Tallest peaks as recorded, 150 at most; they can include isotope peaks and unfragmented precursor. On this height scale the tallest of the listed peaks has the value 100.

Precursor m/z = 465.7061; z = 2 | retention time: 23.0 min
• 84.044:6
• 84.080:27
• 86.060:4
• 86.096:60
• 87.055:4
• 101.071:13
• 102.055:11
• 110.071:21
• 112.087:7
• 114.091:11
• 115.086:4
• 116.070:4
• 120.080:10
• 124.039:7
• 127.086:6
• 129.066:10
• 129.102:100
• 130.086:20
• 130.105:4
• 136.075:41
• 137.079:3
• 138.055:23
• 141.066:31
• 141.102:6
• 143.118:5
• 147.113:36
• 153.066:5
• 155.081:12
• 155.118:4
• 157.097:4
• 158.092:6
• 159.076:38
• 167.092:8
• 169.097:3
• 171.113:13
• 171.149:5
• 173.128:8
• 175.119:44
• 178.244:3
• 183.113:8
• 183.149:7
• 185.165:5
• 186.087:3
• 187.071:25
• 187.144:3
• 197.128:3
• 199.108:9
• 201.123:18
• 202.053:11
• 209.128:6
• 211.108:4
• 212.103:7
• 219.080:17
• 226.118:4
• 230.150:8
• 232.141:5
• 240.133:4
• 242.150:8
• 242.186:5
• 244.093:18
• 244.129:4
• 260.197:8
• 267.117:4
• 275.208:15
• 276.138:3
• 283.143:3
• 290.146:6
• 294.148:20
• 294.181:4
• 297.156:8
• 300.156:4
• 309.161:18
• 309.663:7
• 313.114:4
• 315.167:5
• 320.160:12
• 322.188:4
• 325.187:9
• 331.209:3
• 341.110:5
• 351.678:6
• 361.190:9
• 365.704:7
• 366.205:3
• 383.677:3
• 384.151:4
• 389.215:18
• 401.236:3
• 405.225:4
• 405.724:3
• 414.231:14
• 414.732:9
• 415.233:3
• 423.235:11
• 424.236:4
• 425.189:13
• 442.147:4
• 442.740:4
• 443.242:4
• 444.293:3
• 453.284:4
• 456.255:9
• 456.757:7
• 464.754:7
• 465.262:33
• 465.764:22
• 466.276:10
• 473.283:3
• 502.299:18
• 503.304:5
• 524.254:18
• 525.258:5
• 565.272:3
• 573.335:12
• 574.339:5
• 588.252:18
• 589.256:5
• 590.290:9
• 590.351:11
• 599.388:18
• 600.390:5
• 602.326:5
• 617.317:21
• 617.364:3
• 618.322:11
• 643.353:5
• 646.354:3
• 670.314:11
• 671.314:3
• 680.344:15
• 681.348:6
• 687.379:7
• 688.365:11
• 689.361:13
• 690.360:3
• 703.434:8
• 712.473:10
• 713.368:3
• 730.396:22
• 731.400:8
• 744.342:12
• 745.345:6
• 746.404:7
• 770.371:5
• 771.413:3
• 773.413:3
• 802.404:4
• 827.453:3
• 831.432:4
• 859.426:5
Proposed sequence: GEGVYMM[+15.9949]K (0.98)
Modified residues: oxidation on M7 | Elemental formula: C39H63N9O13S2 | Explained intensity: 31% | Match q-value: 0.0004 | Observed mass: 929.398 Da | Stretches of unproven order: G1-E2
Peak annotations: {"84.044": "immonium E-H2O", "84.080": "immonium K-NH3", "102.055": "immonium E", "129.102": "y1-H2O+", "130.086": "y1-NH3+", "130.105": "y1-H2O+ iso1", "136.075": "immonium Y", "137.079": "immonium Y iso1", "147.113": "y1+", "159.076": "a2+", "187.071": "b2+", "230.150": "y2-CH4SO+", "244.093": "b3+", "276.138": "y2-H2O+", "294.148": "y2+", "361.190": "y3-CH4SO+", "425.189": "y3+", "524.254": "y4-CH4SO+", "525.258": "y4-CH4SO+ iso1", "588.252": "y4+", "589.256": "y4+ iso1", "680.344": "y6-CH4SO+", "681.348": "y6-CH4SO+ iso1", "744.342": "y6+", "745.345": "y6+ iso1"}
Likely interfering peptide: AGDNALVDR (2+, m/z 465.74): b2+ 129.066, y1+ 175.119, y2+ 290.146, y3+ 389.215, y4+ 502.299, y5+ 573.335, y6+ 687.379, y7+ 802.404, y8+ 859.426

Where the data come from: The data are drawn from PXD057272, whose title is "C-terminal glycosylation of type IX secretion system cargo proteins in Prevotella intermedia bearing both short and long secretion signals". The sample was sourced from Prevotella intermedia ATCC 25611 = DSM 20706. Experimental condition: strain: ATCC 25611; medium: brain-heart infusion and tryptic soy broth with hemin, vitamin K and cysteine; time: 24 h growth. The protease used was trypsin. The mass spectrometer used for acquisition was Orbitrap Fusion Lumos.